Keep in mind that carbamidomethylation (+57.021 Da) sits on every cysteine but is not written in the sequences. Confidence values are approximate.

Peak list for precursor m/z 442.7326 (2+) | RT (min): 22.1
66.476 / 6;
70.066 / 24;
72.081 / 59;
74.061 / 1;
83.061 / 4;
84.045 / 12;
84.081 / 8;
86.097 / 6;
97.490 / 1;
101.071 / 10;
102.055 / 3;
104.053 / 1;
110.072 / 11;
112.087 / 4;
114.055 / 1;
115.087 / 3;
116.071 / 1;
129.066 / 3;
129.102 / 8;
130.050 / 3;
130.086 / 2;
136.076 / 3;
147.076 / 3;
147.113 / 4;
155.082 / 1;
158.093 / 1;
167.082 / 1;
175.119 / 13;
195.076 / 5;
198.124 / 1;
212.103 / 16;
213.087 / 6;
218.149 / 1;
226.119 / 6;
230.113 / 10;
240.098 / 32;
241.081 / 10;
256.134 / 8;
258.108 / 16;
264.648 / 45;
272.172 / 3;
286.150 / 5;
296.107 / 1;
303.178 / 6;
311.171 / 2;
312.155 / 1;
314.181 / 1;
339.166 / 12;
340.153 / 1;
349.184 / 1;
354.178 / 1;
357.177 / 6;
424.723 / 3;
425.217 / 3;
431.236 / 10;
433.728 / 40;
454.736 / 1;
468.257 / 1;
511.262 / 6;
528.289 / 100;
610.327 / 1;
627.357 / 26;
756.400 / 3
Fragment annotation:
m/z 70.066: immonium P
m/z 72.081: immonium V
m/z 84.045: immonium E-H2O
m/z 101.071: a1
m/z 102.055: immonium E
m/z 112.087: immonium R-NH3
m/z 158.093: y1-NH3
m/z 175.119: y1
m/z 198.124: internal-PQ-CO
m/z 226.119: internal-PQ
m/z 230.113: a2
m/z 240.098: b2-H2O
m/z 241.081: b2-NH3
m/z 256.134: y4-NH3^2+
m/z 258.108: b2
m/z 264.648: y4^2+
m/z 286.150: y2-NH3
m/z 303.178: y2
m/z 314.181: y5^2+
m/z 339.166: b3-H2O
m/z 340.153: b3-NH3
m/z 354.178: internal-PQQ
m/z 357.177: b3
m/z 431.236: y3
m/z 433.728: parent-H2O^2+
m/z 511.262: y4-NH3
m/z 528.289: y4
m/z 610.327: y5-NH3
m/z 627.357: y5
m/z 756.400: y6
Peptide candidates:
#1 QEVPQQR (near certain, 99%)
PTMs: none
Elemental formula: C36H61N13O13
Precursor error: -0.6 ppm
Backbone bonds with an ion: 6 of 6
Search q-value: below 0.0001
Protein match: Protein KHNYN (Khnyn, Q80U38)
Position in protein: 306-312
Precursor neutral mass: 883.451 Da
Order taken from the database: none

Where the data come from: Organism: Mus musculus. The study asks how Anks3 mediates cilia-dependent polycystin signaling in the kidney. Anks3 was immunoprecipitated from primary kidney cell cultures of an inducible Pkd1 conditional mouse line, with (Pkd1 knockout) or without (wild type) in vitro doxycycline induction, three mice each. The Anks3 interactors and phosphorylation changes were compared by label-free proteomics. Sample conditions: strain: Pkd1 flox/flox; Pax8rtTA; TetOCre; material: primary kidney cell culture; extract: anti-Anks3 immunoprecipitate, 75 kDa gel band. Peptides were produced with trypsin as the protease. These spectra were measured on Q Exactive Plus.